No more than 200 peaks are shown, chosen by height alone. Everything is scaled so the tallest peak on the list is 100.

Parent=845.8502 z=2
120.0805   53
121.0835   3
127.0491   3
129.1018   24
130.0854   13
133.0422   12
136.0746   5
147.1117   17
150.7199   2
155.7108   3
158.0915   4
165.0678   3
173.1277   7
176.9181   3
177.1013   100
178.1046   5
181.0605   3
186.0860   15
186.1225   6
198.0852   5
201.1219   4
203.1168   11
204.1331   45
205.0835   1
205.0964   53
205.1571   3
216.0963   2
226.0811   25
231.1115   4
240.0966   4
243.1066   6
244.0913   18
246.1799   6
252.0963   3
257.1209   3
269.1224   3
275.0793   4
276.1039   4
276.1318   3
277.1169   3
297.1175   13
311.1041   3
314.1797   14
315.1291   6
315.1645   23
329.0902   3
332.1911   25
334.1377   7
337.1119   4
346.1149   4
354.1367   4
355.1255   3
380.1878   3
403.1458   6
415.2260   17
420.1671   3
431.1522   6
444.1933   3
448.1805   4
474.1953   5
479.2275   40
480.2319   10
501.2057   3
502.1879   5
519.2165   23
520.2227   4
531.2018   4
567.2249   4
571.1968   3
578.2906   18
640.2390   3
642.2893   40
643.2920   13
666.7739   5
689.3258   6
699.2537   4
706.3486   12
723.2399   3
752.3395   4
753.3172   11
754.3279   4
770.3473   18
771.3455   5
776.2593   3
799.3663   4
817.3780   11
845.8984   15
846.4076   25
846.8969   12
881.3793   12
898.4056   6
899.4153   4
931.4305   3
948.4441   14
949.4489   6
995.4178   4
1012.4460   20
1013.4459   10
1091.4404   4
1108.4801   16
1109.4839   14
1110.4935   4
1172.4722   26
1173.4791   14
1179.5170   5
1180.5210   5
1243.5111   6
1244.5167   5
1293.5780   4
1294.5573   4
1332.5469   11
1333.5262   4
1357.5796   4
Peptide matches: {"GFENAC(cam)NQQYM(ox)QGK": "almost certain, 99%"}
PTMs: carbamidomethylation on C6 and oxidation on M11 | Chemical formula: C69H103N21O25S2 | Theoretical neutral mass: 1689.6875 Da | Mass error: -1.0 ppm | Bonds covered: 12 of 13 | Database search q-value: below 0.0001 | Source protein: Transketolase-like pyrimidine-binding domain-containing protein (PTTT1_LOCUS10508, A0A8J9SH34) | Residues: 53-66 | Measured neutral mass: 1689.686 Da | Order not fixed by the main ion series: G1-F2
What each peak is: 120.0805 imm F, 121.0835 imm F iso1, 129.1018 y1-H2O, 130.0854 y1-NH3, 133.0422 imm C(cam), 136.0746 imm Y, 147.1117 y1, 158.0915 int. NA-CO, 177.1013 a2, 178.1046 a2 iso1, 186.0860 int. NA, 186.1225 y2-H2O, 204.1331 y2, 205.0964 b2, 216.0963 int. EN-CO, 226.0811 int. EN-H2O, 243.1066 int. NQ, 244.0913 int. EN, 257.1209 int. QQ, 275.0793 int. C(cam)N, 277.1169 int. FE, 297.1175 int. ENA-H2O, 311.1041 int. YM(ox), 314.1797 y3-H2O, 315.1291 int. ENA, 315.1645 y3-NH3, 332.1911 y3, 334.1377 b3, 346.1149 int. NAC(cam), 415.2260 y4-CH4SO, 431.1522 b4-NH3, 448.1805 b4, 479.2275 y4, 480.2319 y4 iso1, 501.2057 b5-H2O, 502.1879 b5-NH3, 519.2165 b5, 520.2227 b5 iso1, 578.2906 y5-CH4SO, 642.2893 y5, 643.2920 y5 iso1, 706.3486 y6-CH4SO, 753.3172 y6-NH3, 770.3473 y6, 771.3455 y6 iso1, 776.2593 b7-NH3, 881.3793 y7-NH3, 898.4056 y7, 899.4153 y7 iso1, 948.4441 y8-CH4SO, 949.4489 y8-CH4SO iso1, 995.4178 y8-NH3, 1012.4460 y8, 1013.4459 y8 iso1, 1108.4801 y9-CH4SO, 1109.4839 y9-CH4SO iso1, 1110.4935 y9-CH4SO iso2, 1172.4722 y9, 1173.4791 y9 iso1, 1179.5170 y10-CH4SO, 1180.5210 y10-CH4SO iso1, 1243.5111 y10, 1244.5167 y10 iso1

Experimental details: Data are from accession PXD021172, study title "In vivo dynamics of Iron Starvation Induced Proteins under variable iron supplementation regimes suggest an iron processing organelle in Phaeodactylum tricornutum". The sample material stems from Phaeodactylum tricornutum. The sample: material: cells. Digestion protease: trypsin. What were the spectra measured on? Q Exactive Plus.